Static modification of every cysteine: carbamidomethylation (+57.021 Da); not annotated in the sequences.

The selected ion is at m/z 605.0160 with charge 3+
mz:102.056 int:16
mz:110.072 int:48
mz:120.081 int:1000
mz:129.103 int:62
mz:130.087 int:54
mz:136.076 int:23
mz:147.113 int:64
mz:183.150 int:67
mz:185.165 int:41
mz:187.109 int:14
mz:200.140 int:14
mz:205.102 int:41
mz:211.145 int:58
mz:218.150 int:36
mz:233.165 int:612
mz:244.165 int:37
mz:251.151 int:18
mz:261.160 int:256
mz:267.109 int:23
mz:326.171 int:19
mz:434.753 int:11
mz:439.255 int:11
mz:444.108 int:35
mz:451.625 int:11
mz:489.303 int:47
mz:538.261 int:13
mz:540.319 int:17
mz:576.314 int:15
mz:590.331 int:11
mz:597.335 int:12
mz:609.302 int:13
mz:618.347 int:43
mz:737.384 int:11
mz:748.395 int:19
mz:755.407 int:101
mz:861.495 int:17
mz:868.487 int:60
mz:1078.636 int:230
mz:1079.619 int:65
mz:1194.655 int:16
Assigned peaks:
| m/z | ion |
|---|---|
| 102.056 | imm(E) |
| 110.072 | imm(H) |
| 120.081 | imm(F) |
| 129.103 | y1-H2O |
| 130.087 | y1-NH3 |
| 147.113 | y1 |
| 183.150 | int. PL-CO |
| 200.140 | y2-H2O |
| 211.145 | int. PL |
| 218.150 | y2 |
| 233.165 | a2 |
| 251.151 | int. LH |
| 261.160 | b2 |
| 267.109 | int. HE |
| 326.171 | int. DPL |
| 434.753 | y8 2+ |
| 439.255 | int. DPLL |
| 489.303 | y5 |
| 590.331 | int. PLLHE |
| 597.335 | y11 2+ |
| 618.347 | y6 |
| 737.384 | y7-H2O |
| 755.407 | y7 |
| 868.487 | y8 |
| 1078.636 | y10 |
Shortlist:
1. FLFIVDPLLHETGIAK | 0.99
Molecular formula: C88H137N19O22; Calculated monoisotopic mass: 1812.0186 Da; Bonds covered: 9 of 15; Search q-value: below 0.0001; Precursor neutral mass: 1812.026 Da

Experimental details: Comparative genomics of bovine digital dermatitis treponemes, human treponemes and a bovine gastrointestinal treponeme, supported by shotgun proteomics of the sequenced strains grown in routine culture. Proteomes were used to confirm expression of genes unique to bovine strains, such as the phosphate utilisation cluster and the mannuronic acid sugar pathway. Sample conditions: material: cell pellet. The enzyme used for digestion was trypsin. The instrument in this experiment was Q Exactive.